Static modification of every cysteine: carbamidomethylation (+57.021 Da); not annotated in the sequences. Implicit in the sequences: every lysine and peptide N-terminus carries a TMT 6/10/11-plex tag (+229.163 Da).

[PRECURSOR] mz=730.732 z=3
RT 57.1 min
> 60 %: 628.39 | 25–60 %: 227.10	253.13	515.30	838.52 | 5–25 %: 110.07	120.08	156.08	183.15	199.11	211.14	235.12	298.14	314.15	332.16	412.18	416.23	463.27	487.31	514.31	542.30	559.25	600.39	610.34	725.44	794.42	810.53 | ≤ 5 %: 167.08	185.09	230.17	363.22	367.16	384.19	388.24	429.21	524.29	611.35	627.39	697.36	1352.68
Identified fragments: 110.07 imm(H), 120.08 imm(F), 156.08 y1, 167.08 int PS-18, 183.15 int LP-28, 185.09 int PS, 199.11 int PE-28, 211.14 int LP, 227.10 int PE, 230.17 intact tag, 235.12 y2-18, 253.13 y2, 298.14 int PEA, 314.15 int FPS-18, 332.16 int FPS, 388.24 a2, 412.18 int PEAN, 416.23 b2, 429.21 int PSFP, 463.27 y4, 487.31 a3, 515.30 b3, 559.25 int PEANF, 600.39 a4, 610.34 y5, 628.39 b4, 697.36 y6, 725.44 b5, 794.42 y7, 810.53 a6, 838.52 b6, 1352.68 y12
Leading candidate: GEVLPLPEANFPSFPLPH (99%)
Elemental formula: C102[13C]4H157N22[15N]O27; Cleavage: one end was not made by the enzyme; Order taken from the database: G1-E2, P7-F11, P15-L16

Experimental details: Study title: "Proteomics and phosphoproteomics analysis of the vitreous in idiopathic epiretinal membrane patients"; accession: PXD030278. organism=Homo sapiens. Recorded for this sample: material: vitreous humor. Digestion protease: trypsin. Run on Orbitrap Exploris 480, fragmented with HCD.